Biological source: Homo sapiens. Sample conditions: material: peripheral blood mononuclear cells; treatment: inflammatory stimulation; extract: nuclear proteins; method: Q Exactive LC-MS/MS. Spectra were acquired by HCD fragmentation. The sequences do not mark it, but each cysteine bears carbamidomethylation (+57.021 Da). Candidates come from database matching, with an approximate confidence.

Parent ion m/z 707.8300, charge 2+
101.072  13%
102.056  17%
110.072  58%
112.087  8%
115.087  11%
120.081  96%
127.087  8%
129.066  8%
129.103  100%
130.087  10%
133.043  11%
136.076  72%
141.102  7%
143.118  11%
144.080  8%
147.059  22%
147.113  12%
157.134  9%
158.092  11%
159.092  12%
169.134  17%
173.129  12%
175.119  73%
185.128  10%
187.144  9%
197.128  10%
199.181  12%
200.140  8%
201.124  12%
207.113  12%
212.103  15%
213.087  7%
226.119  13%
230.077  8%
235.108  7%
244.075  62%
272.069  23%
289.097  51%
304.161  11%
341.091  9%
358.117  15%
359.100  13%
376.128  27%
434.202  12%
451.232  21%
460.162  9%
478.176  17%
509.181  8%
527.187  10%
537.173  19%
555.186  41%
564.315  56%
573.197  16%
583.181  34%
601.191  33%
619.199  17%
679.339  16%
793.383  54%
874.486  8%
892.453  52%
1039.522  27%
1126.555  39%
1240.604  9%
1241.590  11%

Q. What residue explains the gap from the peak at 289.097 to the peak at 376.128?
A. The spacing comes out at 87.031. That corresponds to serine (S), residue mass 87.032.

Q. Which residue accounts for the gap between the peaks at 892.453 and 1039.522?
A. Spacing 147.069 -> phenylalanine (F), residue mass 147.068.

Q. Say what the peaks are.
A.
m/z 175.119: y1
m/z 304.161: y2
m/z 451.232: y3
m/z 564.315: y4
m/z 679.339: y5
m/z 793.383: y6
m/z 892.453: y7
m/z 1039.522: y8
m/z 1126.555: y9
m/z 1240.604: y10
m/z 289.097: b2
m/z 376.128: b3
m/z 158.092: y1-17
m/z 434.202: y3-17
m/z 272.069: b2-17
m/z 358.117: b3-18
m/z 359.100: b3-17
m/z 147.059: a1
m/z 207.113: internal-SF-28
m/z 230.077: internal-ND
m/z 235.108: internal-SF
m/z 102.056: E immonium
m/z 112.087: R-17 immonium
m/z 120.081: F immonium

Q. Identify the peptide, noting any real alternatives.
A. [Carbamyl]-MNSFVNDIFER
Confidence: 90%

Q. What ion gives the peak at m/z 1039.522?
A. m/z 1039.522 represents y8, namely the last 8 residues (FVNDIFER), charge 1+.

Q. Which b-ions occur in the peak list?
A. b2 and b3.